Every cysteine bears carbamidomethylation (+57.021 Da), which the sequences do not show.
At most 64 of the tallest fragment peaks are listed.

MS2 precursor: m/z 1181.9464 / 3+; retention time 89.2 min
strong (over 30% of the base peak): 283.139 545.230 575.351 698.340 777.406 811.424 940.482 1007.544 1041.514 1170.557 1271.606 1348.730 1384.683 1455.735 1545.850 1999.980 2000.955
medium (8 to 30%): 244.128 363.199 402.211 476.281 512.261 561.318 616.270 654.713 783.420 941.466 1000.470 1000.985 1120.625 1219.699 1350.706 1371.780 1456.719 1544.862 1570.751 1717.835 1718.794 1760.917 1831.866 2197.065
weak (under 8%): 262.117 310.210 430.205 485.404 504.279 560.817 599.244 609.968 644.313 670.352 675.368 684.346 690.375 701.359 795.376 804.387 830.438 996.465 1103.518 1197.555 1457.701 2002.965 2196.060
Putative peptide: FLNHWLPVIVEPVPANFDALTETYSDVISTR - 99%
PTMs: none; Molecular formula: C165H247N39O48; Monoisotopic mass: 3542.8086 Da; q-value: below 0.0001; Protein match: Methyltransferase FkbM domain-containing protein (PHATRDRAFT_35135, B7FXN6); Residues: 172-202; Residues whose order the peaks leave open: F1-H4, P7-V8, P12-V13, P14-A15, S29-R31
Fragment ions: 262.117 (NF internal), 283.139 (PAN internal), 310.210 (LPV internal), 363.199 (y3), 430.205 (PANF internal), 476.281 (y4), 504.279 (b8++), 512.261 (b4), 545.230 (PANFD internal), 560.817 (b9++), 575.351 (y5), 616.270 (PANFDA internal), 684.346 (y12-NH3++), 690.375 (y6), 698.340 (b5), 777.406 (y7), 811.424 (b6), 940.482 (y8), 1000.470 (y18++), 1007.544 (b8), 1041.514 (y9), 1120.625 (b9), 1170.557 (y10), 1219.699 (b10), 1271.606 (y11), 1348.730 (b11), 1384.683 (y12), 1455.735 (y13), 1544.862 (b13), 1570.751 (y14), 1717.835 (y15), 1831.866 (y16), 1999.980 (y18), 2196.060 (y20)

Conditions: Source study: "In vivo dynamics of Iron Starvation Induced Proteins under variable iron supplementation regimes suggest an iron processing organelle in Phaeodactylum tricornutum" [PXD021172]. Taxonomy: Phaeodactylum tricornutum. Conditions of this sample: material: cells. Digestion enzyme: trypsin. What were the spectra measured on? Q Exactive Plus.